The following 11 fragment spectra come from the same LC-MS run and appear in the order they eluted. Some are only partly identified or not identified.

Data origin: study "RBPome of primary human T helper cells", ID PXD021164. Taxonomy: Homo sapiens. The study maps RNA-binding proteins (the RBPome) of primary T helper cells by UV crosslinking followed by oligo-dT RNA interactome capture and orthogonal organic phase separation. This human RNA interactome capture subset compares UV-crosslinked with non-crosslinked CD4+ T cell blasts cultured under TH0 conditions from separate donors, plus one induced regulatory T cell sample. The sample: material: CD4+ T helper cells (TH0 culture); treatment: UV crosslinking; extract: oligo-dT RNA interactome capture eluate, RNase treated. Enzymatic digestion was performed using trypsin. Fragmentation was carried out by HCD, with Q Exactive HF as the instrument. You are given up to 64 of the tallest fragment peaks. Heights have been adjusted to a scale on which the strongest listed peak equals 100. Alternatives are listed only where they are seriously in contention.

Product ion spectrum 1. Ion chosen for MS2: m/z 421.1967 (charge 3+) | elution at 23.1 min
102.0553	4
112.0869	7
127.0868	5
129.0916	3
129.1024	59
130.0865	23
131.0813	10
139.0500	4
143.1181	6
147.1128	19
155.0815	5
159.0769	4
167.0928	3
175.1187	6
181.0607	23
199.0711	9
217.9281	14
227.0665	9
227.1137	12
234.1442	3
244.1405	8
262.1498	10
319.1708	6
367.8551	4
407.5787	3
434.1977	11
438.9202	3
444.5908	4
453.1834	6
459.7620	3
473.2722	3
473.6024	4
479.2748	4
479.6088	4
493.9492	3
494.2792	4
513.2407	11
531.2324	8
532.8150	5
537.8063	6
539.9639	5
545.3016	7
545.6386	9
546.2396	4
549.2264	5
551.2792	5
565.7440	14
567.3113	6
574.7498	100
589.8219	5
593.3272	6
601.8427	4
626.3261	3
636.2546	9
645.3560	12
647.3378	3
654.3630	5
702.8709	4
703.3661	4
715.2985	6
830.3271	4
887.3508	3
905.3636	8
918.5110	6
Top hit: ISRPGDSDD[+57.0215]SR, probability 70%; else none of these, probability 30%
Observed mass: 1260.568 Da
Matched peaks: y10^2 at 574.7498 | y10-H2O^2 at 565.7440 | y3 at 434.1977 | y2 at 262.1498 | y5 at 636.2546 | y2-H2O at 244.1405 | y9^2 at 531.2324 | y8 at 905.3636 | imm R-NH3 at 112.0869 | y1 at 175.1187 | y8^2 at 453.1834 | y4 at 549.2264 | y8-H2O at 887.3508 | b6 at 626.3261

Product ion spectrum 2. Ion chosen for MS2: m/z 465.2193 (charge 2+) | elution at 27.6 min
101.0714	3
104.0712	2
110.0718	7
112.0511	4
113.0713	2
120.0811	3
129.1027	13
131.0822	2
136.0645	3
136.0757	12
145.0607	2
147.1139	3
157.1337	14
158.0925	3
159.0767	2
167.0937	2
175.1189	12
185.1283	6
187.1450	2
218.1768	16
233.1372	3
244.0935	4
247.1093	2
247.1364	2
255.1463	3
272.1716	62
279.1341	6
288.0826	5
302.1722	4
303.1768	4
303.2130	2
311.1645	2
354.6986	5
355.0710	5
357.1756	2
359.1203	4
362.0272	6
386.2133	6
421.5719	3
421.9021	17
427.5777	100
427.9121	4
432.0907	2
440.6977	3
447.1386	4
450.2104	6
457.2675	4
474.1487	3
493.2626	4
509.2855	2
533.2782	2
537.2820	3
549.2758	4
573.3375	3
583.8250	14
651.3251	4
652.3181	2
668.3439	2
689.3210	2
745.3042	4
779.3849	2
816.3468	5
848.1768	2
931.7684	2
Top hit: IAD[+57.0215]DADPR, probability 50%; else IADD[+57.0215]ADPR, probability 5%; else IADDAD[+57.0215]PR, probability 5%; else none of these, probability 40%
Positional isomers that this scan does not fully resolve.
Observed mass: 928.424 Da
Matched peaks, assuming the first: y2 at 272.1716 | a2 at 157.1337 | y1 at 175.1189 | b2 at 185.1283 | y7 at 816.3468 | y6 at 745.3042 | int. AD[+57.0215]D at 359.1203 | y2-NH3 at 255.1463 | y1-NH3 at 158.0925 | int. D[+57.0215]DAD at 474.1487 | b3 at 357.1756

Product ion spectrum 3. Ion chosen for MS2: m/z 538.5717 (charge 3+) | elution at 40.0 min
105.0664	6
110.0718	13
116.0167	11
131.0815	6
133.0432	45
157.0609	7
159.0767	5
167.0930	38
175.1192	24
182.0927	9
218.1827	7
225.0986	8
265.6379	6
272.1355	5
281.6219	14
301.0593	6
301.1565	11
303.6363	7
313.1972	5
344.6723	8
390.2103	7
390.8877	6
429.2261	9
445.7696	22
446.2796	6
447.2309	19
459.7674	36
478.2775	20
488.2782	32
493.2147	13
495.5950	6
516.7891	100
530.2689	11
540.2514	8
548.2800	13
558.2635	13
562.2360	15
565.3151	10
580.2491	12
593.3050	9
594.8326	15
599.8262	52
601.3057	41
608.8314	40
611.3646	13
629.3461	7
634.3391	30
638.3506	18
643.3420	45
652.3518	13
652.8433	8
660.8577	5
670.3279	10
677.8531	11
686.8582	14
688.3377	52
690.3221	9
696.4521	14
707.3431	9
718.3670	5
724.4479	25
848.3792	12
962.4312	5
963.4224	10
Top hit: HSGPNSADSAN[-17.0265]DGFVR, probability 30%; else none of these, probability 70%
Observed mass: 1612.693 Da
Matched peaks: y1 at 175.1192 | y4 at 478.2775 | b6-H2O at 562.2360 | b6-H2O^2 at 281.6219 | imm H at 110.0718 | b5 at 493.2147 | b6 at 580.2491 | y9 at 963.4224 | y5 at 593.3050 | y6 at 690.3221 | b2 at 225.0986

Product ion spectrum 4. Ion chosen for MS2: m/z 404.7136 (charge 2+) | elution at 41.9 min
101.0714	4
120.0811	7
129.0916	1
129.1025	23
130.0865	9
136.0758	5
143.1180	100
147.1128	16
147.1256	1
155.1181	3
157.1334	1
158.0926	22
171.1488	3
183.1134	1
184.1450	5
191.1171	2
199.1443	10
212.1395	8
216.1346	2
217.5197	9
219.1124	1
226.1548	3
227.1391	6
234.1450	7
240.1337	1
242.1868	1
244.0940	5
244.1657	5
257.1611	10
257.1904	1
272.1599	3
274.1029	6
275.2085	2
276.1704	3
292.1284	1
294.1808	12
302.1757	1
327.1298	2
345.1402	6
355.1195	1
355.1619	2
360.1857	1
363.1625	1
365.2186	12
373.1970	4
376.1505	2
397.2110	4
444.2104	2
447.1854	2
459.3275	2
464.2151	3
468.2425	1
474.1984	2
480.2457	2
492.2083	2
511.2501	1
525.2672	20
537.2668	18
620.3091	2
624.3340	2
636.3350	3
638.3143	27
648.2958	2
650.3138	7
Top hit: no peptide assigned
Observed mass: 807.413 Da

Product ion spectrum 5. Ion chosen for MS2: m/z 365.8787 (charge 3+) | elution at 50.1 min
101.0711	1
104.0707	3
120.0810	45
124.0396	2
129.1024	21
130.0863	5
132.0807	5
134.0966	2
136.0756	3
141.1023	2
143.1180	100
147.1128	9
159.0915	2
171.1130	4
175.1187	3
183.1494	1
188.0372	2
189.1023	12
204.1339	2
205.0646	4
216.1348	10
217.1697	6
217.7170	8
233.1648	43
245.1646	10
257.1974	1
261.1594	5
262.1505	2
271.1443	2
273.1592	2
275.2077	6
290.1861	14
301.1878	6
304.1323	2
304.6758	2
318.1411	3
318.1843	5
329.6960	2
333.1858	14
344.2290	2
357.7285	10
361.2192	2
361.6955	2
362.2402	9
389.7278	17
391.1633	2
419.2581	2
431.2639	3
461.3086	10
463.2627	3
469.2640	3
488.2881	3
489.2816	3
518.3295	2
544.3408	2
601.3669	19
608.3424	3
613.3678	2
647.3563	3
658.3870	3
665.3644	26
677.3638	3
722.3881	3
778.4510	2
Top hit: [+57.0215]-LFIGM[+15.9949]VSKK, probability 90%
Modified residues: carbamidomethylation on the N-terminus and oxidation on M5
Bond coverage: 8 of 8
From protein: CUGBP Elav-like family member 2 (CELF2, O95319)
Organism: Homo sapiens
Observed mass: 1094.614 Da
Matched peaks: a1 at 143.1180 | imm F at 120.0810 | int. FI-CO at 233.1648 | y6 at 665.3644 | y1-H2O at 129.1024 | y6-CH4SO at 601.3669 | y7^2 at 389.7278 | y6^2 at 333.1858 | a2 at 290.1861 | int. SK at 216.1348 | y7-CH4SO^2 at 357.7285 | y4 at 461.3086 | y3 at 362.2402 | y1 at 147.1128 | y6-CH4SO^2 at 301.1878 | y2 at 275.2077 | y1-NH3 at 130.0863 | int. FI at 261.1594 | b2 at 318.1843 | int. GM[+15.9949] at 205.0646 | b1 at 171.1130 | b4 at 488.2881 | y5 at 608.3424 | b3 at 431.2639 | y6-H2O at 647.3563 | y8^2 at 463.2627 | y7 at 778.4510 | y5^2 at 304.6758 | int. GM[+15.9949]V at 304.1323 | int. GM[+15.9949]VS at 391.1633 | y3-H2O at 344.2290 | y2-H2O at 257.1974

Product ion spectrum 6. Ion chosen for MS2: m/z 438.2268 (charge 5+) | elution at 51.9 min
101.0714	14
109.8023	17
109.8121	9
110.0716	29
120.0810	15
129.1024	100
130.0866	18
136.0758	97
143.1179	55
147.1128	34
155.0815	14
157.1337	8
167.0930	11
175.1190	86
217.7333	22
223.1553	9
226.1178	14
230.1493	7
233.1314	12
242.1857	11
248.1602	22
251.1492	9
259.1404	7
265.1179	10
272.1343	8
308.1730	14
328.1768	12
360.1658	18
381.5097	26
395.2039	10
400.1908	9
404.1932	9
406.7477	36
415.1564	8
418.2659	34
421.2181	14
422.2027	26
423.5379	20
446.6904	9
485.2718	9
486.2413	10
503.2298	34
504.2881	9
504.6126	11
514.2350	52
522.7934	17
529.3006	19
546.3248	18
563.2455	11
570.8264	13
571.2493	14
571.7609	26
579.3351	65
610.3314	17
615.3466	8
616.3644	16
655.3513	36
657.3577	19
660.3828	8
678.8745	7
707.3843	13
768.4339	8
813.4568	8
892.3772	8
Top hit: RDQNYPGAIAIH[+57.0215]HPNVAEK, probability 20%; else RDQNYPGAIAIHH[+57.0215]PNVAEK, probability 20%; else none of these, probability 60%
Positional isomers that this scan does not fully resolve.
Observed mass: 2186.098 Da
Matched peaks, assuming the first: y1-H2O at 129.1024 | imm Y at 136.0758 | b4 at 514.2350 | y1 at 147.1128 | imm H at 110.0716 | y6 at 657.3577 | y1-NH3 at 130.0866 | imm Q at 101.0714 | int. PGA at 226.1178 | y13^2 at 707.3843 | y8-NH3^2 at 486.2413 | b3 at 400.1908 | b2 at 272.1343 | y12^2 at 678.8745

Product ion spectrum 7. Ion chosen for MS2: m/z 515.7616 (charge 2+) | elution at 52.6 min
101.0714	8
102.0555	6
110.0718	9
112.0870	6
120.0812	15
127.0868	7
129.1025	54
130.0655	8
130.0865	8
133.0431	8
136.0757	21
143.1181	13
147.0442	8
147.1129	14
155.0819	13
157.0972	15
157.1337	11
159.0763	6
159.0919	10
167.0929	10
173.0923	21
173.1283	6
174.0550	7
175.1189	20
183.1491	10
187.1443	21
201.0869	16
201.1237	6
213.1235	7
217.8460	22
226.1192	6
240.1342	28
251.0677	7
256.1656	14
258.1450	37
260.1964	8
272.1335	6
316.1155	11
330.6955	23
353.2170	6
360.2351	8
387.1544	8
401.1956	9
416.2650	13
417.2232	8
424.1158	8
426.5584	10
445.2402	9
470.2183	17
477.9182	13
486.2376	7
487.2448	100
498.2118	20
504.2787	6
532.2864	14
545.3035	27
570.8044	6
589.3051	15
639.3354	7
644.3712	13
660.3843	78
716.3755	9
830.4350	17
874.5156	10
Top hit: none found
Observed mass: 1029.509 Da

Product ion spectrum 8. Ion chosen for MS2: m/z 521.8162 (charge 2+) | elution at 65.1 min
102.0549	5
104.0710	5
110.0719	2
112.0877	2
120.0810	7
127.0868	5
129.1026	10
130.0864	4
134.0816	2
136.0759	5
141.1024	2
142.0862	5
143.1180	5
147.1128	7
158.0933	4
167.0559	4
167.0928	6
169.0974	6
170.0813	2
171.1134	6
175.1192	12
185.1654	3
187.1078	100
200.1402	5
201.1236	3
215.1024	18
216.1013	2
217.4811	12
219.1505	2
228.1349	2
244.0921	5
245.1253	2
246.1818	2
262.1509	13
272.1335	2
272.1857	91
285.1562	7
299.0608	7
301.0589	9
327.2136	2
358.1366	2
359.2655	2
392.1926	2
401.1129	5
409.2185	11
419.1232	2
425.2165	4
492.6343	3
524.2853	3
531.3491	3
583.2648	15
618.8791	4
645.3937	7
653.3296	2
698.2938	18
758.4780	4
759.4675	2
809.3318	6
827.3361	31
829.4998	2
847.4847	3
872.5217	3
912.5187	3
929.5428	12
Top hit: IGNLNTALVK, probability 80%; else IGNLNTAIVK, probability 10%
These differ only by I and L, which have the same mass.
Observed mass: 1041.618 Da
Matched peaks, assuming the first: y9 at 929.5428 | y1-H2O at 129.1026 | b3 at 285.1562 | y6 at 645.3937 | y1 at 147.1128 | b2 at 171.1134 | a2 at 143.1180 | y1-NH3 at 130.0864 | y7 at 758.4780 | y9-NH3 at 912.5187 | y8 at 872.5217 | y5 at 531.3491 | y2 at 246.1818 | y3 at 359.2655

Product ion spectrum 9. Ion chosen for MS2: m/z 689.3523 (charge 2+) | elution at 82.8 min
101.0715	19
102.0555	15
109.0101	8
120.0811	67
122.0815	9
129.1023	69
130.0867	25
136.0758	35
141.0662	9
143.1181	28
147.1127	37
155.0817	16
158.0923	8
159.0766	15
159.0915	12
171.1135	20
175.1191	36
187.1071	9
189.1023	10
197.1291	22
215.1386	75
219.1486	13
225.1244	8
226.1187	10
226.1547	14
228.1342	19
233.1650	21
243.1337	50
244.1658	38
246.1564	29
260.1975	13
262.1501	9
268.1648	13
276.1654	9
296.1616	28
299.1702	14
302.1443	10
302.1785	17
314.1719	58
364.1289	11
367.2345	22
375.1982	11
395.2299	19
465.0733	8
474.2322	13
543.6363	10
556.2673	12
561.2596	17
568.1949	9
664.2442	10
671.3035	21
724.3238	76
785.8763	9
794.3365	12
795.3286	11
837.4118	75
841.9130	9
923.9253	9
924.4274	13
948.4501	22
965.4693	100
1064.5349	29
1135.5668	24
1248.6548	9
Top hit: ELAVQIYE[+57.0215]EAR, probability 70%; else none of these, probability 30%
Observed mass: 1376.690 Da
Matched peaks: y7 at 965.4693 | y5 at 724.3238 | y6 at 837.4118 | a2 at 215.1386 | b3 at 314.1719 | b2 at 243.1337 | y1 at 175.1191 | imm Y at 136.0758 | y2 at 246.1564 | y8 at 1064.5349 | int. AV-CO at 143.1181 | b3-H2O at 296.1616 | y9 at 1135.5668 | y7-NH3 at 948.4501 | int. AV at 171.1135 | imm Q at 101.0715 | int. VQ at 228.1342 | b4-H2O at 395.2299 | y4 at 561.2596 | a1 at 102.0555 | int. AVQ at 299.1702 | y7-H2O^2 at 474.2322 | y3 at 375.1982 | y10 at 1248.6548 | y1-NH3 at 158.0923 | b2-H2O at 225.1244

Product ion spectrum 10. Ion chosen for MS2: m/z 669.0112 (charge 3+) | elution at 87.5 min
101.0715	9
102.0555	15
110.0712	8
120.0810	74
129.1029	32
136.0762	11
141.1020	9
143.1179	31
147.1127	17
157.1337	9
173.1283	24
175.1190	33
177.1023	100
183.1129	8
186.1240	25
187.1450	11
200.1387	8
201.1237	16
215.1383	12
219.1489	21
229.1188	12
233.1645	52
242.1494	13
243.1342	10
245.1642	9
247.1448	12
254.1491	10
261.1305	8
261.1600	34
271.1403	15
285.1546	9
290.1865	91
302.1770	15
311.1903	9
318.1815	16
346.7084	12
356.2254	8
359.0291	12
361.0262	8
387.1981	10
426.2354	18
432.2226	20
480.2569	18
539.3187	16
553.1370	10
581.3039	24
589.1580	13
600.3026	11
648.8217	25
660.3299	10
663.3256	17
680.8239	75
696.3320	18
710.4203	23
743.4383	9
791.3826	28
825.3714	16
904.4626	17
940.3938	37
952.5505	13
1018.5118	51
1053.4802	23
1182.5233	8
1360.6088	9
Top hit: [+57.0215]-KVPGVTAIELDEDTGTFR, probability 55%; else K[+57.0215]VPGVTAIELDEDTGTFR, probability 15%; else none of these, probability 30%
Positional isomers that this scan does not fully resolve.
Observed mass: 2004.012 Da
Matched peaks, assuming the first: imm F at 120.0810 | y8 at 940.3938 | b5-NH3^2 at 261.1600 | y1 at 175.1190 | b1 at 186.1240 | y5 at 581.3039 | b7 at 710.4203 | y9 at 1053.4802 | int. PGVTA at 426.2354 | y4 at 480.2569 | y6 at 696.3320 | int. PGVTAI at 539.3187 | y7 at 825.3714 | imm E at 102.0555 | b9 at 952.5505 | b7-H2O^2 at 346.7084 | int. VPG at 254.1491 | b6-H2O^2 at 311.1903 | b3-NH3^2 at 183.1129 | y10 at 1182.5233

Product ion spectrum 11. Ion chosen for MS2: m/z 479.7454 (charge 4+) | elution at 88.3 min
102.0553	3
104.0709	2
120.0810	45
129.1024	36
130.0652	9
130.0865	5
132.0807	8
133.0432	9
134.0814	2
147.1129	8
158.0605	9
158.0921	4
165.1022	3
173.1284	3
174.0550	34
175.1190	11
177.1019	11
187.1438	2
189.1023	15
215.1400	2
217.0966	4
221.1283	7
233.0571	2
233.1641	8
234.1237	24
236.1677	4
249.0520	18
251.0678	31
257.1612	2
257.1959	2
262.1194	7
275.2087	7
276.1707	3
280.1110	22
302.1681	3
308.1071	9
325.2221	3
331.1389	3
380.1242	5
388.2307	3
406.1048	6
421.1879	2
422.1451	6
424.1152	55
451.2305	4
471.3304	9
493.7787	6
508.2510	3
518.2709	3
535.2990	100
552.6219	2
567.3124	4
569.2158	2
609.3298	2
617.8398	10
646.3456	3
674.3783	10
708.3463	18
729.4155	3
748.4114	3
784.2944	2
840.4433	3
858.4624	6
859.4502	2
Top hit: [+57.0215]-GFC[+57.0215]FITFKEEEPVKK, probability 70%; else none of these, probability 30%
Observed mass: 1914.952 Da
Matched peaks: imm F at 120.0810 | y1-H2O at 129.1024 | a2 at 234.1237 | y10^2 at 617.8398 | y11^2 at 674.3783 | y4 at 471.3304 | imm C(cam) at 133.0432 | y1 at 147.1129 | y2 at 275.2087 | b2 at 262.1194 | y7 at 858.4624 | b3 at 422.1451 | y8^2 at 493.7787 | y1-NH3 at 130.0865 | y9^2 at 567.3124 | y4^2 at 236.1677 | imm E at 102.0553 | int. PVK at 325.2221 | y7-H2O at 840.4433 | y6 at 729.4155 | int. C[+57.0215]FI at 421.1879 | y2-H2O at 257.1959 | b4 at 569.2158 | y10-NH3^2 at 609.3298